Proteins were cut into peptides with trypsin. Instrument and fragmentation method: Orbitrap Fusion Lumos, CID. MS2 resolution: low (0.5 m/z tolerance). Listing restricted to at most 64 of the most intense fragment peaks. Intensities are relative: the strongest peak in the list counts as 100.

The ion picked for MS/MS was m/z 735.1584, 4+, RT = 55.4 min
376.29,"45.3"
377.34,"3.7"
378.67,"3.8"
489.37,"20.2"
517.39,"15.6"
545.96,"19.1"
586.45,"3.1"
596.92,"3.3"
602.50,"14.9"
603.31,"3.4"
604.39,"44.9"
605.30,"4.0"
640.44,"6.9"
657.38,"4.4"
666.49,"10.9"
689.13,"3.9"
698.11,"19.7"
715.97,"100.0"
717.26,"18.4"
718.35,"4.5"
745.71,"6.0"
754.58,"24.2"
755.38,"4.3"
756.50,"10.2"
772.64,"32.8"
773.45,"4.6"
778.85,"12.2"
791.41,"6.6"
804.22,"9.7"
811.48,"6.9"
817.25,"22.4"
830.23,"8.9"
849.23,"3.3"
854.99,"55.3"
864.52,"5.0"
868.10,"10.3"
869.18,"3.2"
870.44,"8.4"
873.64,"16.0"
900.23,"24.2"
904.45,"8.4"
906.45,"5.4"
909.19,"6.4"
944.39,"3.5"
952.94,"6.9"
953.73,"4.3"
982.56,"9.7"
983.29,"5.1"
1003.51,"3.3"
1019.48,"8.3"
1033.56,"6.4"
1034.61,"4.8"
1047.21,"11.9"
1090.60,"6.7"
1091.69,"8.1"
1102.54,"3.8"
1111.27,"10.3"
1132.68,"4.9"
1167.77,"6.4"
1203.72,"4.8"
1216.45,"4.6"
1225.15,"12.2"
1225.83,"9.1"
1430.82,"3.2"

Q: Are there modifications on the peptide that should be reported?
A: Yes. To be listed: a TMT 6/10/11-plex tag on the N-terminus and a TMT 6/10/11-plex tag on K22.

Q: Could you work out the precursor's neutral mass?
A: 2936.604 Da; that is (m/z − 1.00728) times 4.

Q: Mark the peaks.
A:
376.29  y_1
377.34  y_1 13C
489.37  y_2
517.39  b_7^2
545.96  b_8^2
596.92  y_8^2
602.50  b_9^2
604.39  y_3
605.30  y_3 13C
657.38  b_4
666.49  b_10^2
698.11  y_10^2
715.97  b_11^2
754.58  y_11^2
756.50  b_5
772.64  b_12^2
804.22  y_12^2
830.23  b_13^2
864.52  b_14-H2O^2
868.10  y_13^2
870.44  b_6
873.64  b_14^2
900.23  b_15-H2O^2
909.19  b_15^2
982.56  b_16^2
1033.56  b_7
1047.21  b_17^2
1090.60  b_8
1091.69  y_17^2
1111.27  b_18^2
1203.72  b_9
1225.15  b_20^2
1430.82  b_11

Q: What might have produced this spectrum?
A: [TMT6plex]-VQEAVNYGLQVLDSAFEQLDIK[TMT6plex] (99%)